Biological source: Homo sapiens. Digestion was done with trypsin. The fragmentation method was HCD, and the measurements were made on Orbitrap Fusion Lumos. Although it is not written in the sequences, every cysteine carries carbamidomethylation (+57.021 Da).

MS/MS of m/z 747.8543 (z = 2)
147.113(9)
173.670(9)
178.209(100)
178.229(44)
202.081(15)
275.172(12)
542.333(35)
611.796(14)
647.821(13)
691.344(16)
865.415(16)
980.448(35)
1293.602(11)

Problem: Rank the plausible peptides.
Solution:
* NSAK(+114.04)DCYPAVQK | 99%

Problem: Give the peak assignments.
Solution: y1+ 147.113 | b2+ 202.081 | y2+ 275.172 | y5+ 542.333 | y9++ 611.796 | y7+ 865.415 | y8+ 980.448 | y10+ 1293.602

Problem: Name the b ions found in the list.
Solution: b2.

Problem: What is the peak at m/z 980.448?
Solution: m/z: 980.448 | Ion: y8+ | Description: the last 8 residues (DCYPAVQK), charge 1+

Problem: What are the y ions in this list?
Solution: y1, y2, y5, y7, y8, y9 and y10.